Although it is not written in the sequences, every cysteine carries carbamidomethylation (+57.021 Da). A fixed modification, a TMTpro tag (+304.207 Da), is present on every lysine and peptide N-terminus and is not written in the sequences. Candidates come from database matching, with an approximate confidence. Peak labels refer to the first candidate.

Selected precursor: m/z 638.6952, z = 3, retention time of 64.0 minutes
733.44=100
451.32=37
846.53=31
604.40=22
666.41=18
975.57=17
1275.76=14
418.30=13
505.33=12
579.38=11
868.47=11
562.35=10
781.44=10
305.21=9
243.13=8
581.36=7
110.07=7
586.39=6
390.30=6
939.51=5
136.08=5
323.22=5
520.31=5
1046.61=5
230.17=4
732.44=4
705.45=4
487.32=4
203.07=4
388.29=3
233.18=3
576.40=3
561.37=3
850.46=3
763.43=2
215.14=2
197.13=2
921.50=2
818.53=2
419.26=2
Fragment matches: 451.32 y1 +K | 579.38 y2 +Q | 666.41 y3 +S | 781.44 y4 +D | 868.47 y5 +S | 939.51 y6 +A | 418.30 b1 +L | 505.33 b2 +S | 604.40 b3 +V | 733.44 b4 +E | 846.53 b5 +L | 975.57 b6 +E | 1046.61 b7 +A | 561.37 y2-H2O | 562.35 y2-NH3 | 763.43 y4-H2O | 850.46 y5-H2O | 921.50 y6-H2O | 487.32 b2-H2O | 586.39 b3-H2O | 390.30 a1 | 576.40 a3 | 705.45 a4 | 818.53 a5 | 203.07 int SD | 215.14 int EL-CO | 243.13 int EL | 305.21 whole tag
Interpretation: LSVELEASDSQK [0.99]
Modifications: only the fixed ones
Elemental formula: C70[13C]14H142N16[15N]4O29
Mass error: +1.8 ppm
Source protein: EFR3 homolog A (Efr3a, A0ABK0LXL3)
Location: 374-385
Species: Rattus norvegicus
Measured neutral mass: 1913.064 Da
Residues whose order the peaks leave open: none

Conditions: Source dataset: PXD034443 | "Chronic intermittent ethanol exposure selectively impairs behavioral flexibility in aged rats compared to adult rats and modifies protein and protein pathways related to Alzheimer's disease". The sample derives from Rattus norvegicus. Conditions of this sample: material: hippocampus; time: aged (70 weeks old at start); tmt mix: ethanol gavage and water gavage rats; fraction: 22. Digestion of the proteins employed trypsin. Mass spectrometer: Q Exactive HF.